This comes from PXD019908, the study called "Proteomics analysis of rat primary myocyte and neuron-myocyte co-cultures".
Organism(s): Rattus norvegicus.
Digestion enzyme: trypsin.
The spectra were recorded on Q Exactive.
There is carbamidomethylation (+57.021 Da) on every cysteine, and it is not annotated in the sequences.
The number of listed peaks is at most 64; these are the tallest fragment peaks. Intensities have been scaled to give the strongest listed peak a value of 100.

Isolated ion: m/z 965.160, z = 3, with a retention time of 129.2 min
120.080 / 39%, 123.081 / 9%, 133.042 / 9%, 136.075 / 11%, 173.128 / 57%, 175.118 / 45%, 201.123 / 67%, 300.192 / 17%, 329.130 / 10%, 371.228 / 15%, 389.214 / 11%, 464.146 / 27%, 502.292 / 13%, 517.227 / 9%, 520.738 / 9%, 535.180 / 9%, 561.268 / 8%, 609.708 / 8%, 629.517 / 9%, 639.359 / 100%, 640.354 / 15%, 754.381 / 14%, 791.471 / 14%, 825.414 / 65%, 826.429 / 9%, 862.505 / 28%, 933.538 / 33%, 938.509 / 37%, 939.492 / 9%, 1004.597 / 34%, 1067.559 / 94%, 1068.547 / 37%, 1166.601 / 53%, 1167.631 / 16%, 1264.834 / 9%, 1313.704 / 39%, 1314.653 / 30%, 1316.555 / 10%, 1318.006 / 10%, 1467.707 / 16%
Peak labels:
ion	m/z
immonium F	120.08
immonium C(cam)	133.04
a_2+	173.13
y_1+	175.12
b_2+	201.12
b_3+	300.19
b_4+	371.23
y_3+	389.21
internal CSTD	464.15
y_4+	502.29
y_5+	639.36
y_6+	754.38
b_8+	791.47
y_7+	825.41
b_9+	862.51
b_10+	933.54
y_8+	938.51
b_11+	1004.60
y_9+	1067.56
y_10+	1166.60
y_11+	1313.70
b_15+	1467.71
Putative IDs:
1. TVVALGHLAAACSTDLFVELADHLVDR (very strong)
Taxon: Rattus norvegicus | Measured neutral mass: 2892.458 Da